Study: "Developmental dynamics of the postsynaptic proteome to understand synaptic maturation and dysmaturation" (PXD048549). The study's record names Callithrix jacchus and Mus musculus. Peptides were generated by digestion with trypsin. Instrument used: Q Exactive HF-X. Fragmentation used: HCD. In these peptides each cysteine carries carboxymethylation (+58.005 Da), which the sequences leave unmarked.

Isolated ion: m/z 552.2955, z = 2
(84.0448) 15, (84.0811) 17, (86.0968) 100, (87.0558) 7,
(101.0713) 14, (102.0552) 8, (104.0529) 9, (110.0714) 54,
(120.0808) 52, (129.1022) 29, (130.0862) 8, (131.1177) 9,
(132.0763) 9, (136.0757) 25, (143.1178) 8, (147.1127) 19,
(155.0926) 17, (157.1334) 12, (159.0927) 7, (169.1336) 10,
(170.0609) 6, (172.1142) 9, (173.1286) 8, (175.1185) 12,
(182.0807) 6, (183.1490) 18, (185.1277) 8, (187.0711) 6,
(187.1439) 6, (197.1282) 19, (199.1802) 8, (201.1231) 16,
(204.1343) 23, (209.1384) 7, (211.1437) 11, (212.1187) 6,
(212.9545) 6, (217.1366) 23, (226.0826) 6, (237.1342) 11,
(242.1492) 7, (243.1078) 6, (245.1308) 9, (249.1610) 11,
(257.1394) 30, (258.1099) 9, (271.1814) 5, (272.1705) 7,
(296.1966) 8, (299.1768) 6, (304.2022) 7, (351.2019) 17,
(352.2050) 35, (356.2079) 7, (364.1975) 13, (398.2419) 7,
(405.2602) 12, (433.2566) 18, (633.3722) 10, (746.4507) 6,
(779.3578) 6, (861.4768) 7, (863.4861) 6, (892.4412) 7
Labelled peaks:
- 84.04: Imm-Q-NH3
- 86.10: Imm-L/I
- 87.06: a1
- 101.07: Imm-Q
- 120.08: Imm-F
- 175.12: y1
- 226.08: b2-NH3
- 243.11: b2
- 272.17: y2
- 633.37: y5
- 746.45: y6
- 861.48: y7
Assignment: NQDITLFPR (prob. 0.99)
Modified residues: none
Theoretical neutral mass: 1102.5771 Da
Precursor error: -0.6 ppm
Matched intensity: 27%
Bond coverage: 5 of 8
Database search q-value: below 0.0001
Measured neutral mass: 1102.576 Da